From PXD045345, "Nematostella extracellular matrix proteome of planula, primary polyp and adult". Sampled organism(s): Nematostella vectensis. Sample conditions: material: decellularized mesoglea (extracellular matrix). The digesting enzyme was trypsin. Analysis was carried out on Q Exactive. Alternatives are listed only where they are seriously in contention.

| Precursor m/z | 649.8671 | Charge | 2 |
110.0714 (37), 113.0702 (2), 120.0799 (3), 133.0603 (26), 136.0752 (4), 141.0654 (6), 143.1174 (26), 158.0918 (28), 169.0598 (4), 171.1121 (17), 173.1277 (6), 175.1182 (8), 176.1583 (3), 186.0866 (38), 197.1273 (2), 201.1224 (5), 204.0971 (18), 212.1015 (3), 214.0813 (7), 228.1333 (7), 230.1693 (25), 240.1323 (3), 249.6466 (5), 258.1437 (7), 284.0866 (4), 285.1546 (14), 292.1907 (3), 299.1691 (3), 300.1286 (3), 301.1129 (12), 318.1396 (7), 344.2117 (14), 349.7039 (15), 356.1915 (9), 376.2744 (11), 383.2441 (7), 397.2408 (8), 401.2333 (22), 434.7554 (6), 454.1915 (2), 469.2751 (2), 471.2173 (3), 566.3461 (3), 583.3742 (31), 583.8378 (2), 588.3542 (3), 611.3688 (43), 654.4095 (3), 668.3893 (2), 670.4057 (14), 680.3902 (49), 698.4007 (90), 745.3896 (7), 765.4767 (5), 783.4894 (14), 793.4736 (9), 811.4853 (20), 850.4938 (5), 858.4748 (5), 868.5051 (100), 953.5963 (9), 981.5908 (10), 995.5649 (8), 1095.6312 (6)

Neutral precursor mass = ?
The calculation (m/z − 1.00728) × 2 returns 1297.720 Da.

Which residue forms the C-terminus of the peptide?
The residue is asparagine (N).

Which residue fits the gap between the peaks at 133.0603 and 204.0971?
The gap is 71.0368, which matches alanine (A), residue mass 71.0371.

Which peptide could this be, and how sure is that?
[TMT6plex]-NGPISIGINAN
Probability correct: 99%
Alternatives: -

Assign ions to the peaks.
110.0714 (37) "?", 113.0702 (2) "?", 120.0799 (3) "?", 133.0603 (26) "y(1)", 136.0752 (4) "?", 141.0654 (6) "?", 143.1174 (26) "int. IG-CO", 158.0918 (28) "?", 169.0598 (4) "?", 171.1121 (17) "int. IG", 173.1277 (6) "int. IS-CO", 175.1182 (8) "?", 176.1583 (3) "?", 186.0866 (38) "y(2)-H2O", 197.1273 (2) "?", 201.1224 (5) "int. IS", 204.0971 (18) "y(2)", 212.1015 (3) "?", 214.0813 (7) "?", 228.1333 (7) "int. IN", 230.1693 (25) "tag ion", 240.1323 (3) "int. SIG-H2O", 249.6466 (5) "?", 258.1437 (7) "int. SIG", 284.0866 (4) "?", 285.1546 (14) "int. GIN", 292.1907 (3) "?", 299.1691 (3) "int. INA", 300.1286 (3) "y(3)-H2O", 301.1129 (12) "y(3)-NH3", 318.1396 (7) "y(3)", 344.2117 (14) "b(1)", 349.7039 (15) "?", 356.1915 (9) "int. GINA", 376.2744 (11) "?", 383.2441 (7) "?", 397.2408 (8) "?", 401.2333 (22) "b(2)", 434.7554 (6) "?", 454.1915 (2) "?", 469.2751 (2) "?", 471.2173 (3) "y(5)-NH3", 566.3461 (3) "?", 583.3742 (31) "a(4)", 583.8378 (2) "?", 588.3542 (3) "?", 611.3688 (43) "b(4)", 654.4095 (3) "?", 668.3893 (2) "?", 670.4057 (14) "a(5)", 680.3902 (49) "b(5)-H2O", 698.4007 (90) "b(5)", 745.3896 (7) "?", 765.4767 (5) "?", 783.4894 (14) "a(6)", 793.4736 (9) "b(6)-H2O", 811.4853 (20) "b(6)", 850.4938 (5) "b(7)-H2O", 858.4748 (5) "?", 868.5051 (100) "b(7)", 953.5963 (9) "a(8)", 981.5908 (10) "b(8)", 995.5649 (8) "?", 1095.6312 (6) "b(9)"

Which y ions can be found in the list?
y1, y2 and y3.